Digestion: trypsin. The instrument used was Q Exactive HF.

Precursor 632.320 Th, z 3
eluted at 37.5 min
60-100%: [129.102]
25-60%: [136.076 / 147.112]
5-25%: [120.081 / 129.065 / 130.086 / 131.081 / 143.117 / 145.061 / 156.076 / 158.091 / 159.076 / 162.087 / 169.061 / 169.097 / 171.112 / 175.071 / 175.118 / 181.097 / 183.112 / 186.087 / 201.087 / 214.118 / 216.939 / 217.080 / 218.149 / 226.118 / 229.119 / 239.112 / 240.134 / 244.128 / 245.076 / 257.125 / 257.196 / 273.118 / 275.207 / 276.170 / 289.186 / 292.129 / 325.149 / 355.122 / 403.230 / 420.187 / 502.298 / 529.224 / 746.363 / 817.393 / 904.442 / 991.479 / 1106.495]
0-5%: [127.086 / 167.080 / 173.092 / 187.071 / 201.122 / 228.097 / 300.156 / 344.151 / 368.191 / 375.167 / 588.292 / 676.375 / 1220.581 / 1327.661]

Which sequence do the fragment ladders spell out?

The 3+ precursor ion, m/z 632.320, has neutral mass 1893.938 Da.

y ions read from the C-terminal end; the starting point is water plus a proton (19.018):
y1 147.112: +128.094 = K
y2 218.149: +71.037 = A
y3 289.186: +71.037 = A
y4 403.230: +114.044 = N
y5 502.298: +99.068 = V
y7 746.363: +244.065 = a gap, perhaps D + E
y8 817.393: +71.030 = A
y9 904.442: +87.049 = S
y10 991.479: +87.037 = S
y11 1106.495: +115.016 = D
Difference between MH+ and the last y ion: 788.45 = a stretch that the mass alone does not identify

b ladder, starting at 1.007 for a proton, read from the N-terminus:
b2 145.061: +144.054 = a gap, perhaps G + S
b3 273.118: +128.057 = Q
b4 420.187: +147.069 = F
b6 676.375: +256.188 = a gap consistent with K + K

Across the two ladders, b 676.375 to the complement of y 1106.495: 113.08 = L/I

Combined: [144.054 Da]QF[256.188 Da]LDSSA[244.065 Da]VNAAK. These steps give only the mass of each gap. L is written for L/I.

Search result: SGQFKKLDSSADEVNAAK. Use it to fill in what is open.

The gap of 144.054 is SG, calculated 144.053.
The gap of 256.188 is KK, calculated 256.190.
The gap of 244.065 is DE, calculated 244.070.
The whole peptide comes to 1893.943 Da, against 1893.938 measured.

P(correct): 99%
Matched peaks: y1 at 147.112, y2 at 218.149, y3 at 289.186, y4 at 403.230, y5 at 502.298, y7 at 746.363, y8 at 817.393, y9 at 904.442, y10 at 991.479, y11 at 1106.495, b2 at 145.061, b3 at 273.118, b4 at 420.187, b6 at 676.375, y1-18 at 129.102, y1-17 at 130.086, y2-17 at 201.122, NAA internal at 257.125, imm(F) at 120.081